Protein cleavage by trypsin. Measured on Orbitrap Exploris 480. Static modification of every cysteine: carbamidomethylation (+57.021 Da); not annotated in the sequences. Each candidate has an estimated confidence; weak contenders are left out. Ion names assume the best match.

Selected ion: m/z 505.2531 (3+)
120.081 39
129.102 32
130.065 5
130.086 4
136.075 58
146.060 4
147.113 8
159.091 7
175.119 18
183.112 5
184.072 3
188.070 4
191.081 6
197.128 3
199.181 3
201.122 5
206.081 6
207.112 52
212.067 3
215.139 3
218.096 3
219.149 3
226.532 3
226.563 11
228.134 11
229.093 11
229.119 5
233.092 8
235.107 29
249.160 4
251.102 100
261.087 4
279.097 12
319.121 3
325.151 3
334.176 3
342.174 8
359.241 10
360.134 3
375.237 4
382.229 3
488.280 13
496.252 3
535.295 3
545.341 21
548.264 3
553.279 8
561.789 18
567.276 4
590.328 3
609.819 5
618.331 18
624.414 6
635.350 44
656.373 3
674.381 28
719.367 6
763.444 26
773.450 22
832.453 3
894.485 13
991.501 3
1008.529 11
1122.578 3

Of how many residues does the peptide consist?
12 residues.

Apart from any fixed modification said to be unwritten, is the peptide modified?
Modifications to report: none.

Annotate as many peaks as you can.
| m/z | ion |
|---|---|
| 175.119 | y1 |
| 359.241 | y3 |
| 488.280 | y4 |
| 635.350 | y5 |
| 763.444 | y6 |
| 382.229 | y6++ |
| 894.485 | y7 |
| 1008.529 | y8 |
| 1122.578 | y9 |
| 561.789 | y9++ |
| 618.331 | y10++ |
| 279.097 | b2 |
| 991.501 | y8-NH3 |
| 496.252 | y8-NH3++ |
| 553.279 | y9-NH3++ |
| 609.819 | y10-NH3++ |
| 261.087 | b2-H2O |
| 251.102 | a2 |
| 228.134 | internal-LN |
| 229.093 | internal-NN |
| 342.174 | internal-LNN |
| 360.134 | internal-NNM |
| 120.081 | immonium F |
| 136.075 | immonium Y |

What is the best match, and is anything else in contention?
DYLNNMKFEALR, confident, 99%

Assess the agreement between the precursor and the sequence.
Theoretical m/z 505.2538; mass error -1.3 ppm.

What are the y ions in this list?
y1, y3, y4, y5, y6, y7, y8, y9 and y10.

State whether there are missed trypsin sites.
1, on the C-terminal side of K7.

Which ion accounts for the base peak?
That peak, m/z 251.102, is a2: the first 2 residues (DY), charge 1+, minus CO.